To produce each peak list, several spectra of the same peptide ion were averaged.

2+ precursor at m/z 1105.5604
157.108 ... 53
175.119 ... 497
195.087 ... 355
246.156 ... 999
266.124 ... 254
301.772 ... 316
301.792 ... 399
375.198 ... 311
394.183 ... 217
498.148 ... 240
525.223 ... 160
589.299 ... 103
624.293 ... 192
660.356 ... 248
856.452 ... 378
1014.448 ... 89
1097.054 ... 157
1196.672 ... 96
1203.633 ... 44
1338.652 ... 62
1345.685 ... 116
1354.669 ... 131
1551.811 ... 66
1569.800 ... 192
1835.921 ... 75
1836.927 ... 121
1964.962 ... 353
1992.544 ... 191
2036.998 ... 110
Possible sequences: {"GHAQMVNFEALRPLAAEEAR": 0.99}
Mods: none
Elemental formula: C95H152N30O29S
Cleavages seen: 10 of 19
Source protein: USG-1 protein (usg, P08390)
Residues: 243-262
Fragment ions:
157.108 ... 53 "y1-H2O"
175.119 ... 497 "y1"
195.087 ... 355 "b2"
246.156 ... 999 "y2"
266.124 ... 254 "b3"
301.772 ... 316 "unassigned"
301.792 ... 399 "unassigned"
375.198 ... 311 "y3"
394.183 ... 217 "b4"
498.148 ... 240 "unassigned"
525.223 ... 160 "b5"
589.299 ... 103 "unassigned"
624.293 ... 192 "b6"
660.356 ... 248 "unassigned"
856.452 ... 378 "y8"
1014.448 ... 89 "b9"
1097.054 ... 157 "prec-NH3^2+"
1196.672 ... 96 "y11"
1203.633 ... 44 "unassigned"
1338.652 ... 62 "unassigned"
1345.685 ... 116 "unassigned"
1354.669 ... 131 "b12"
1551.811 ... 66 "unassigned"
1569.800 ... 192 "y14-NH3"
1835.921 ... 75 "b17"
1836.927 ... 121 "b17 iso1"
1964.962 ... 353 "b18"
1992.544 ... 191 "unassigned"
2036.998 ... 110 "unassigned"

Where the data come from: Material from Escherichia coli was analysed. The data were collected using HCD fragmentation.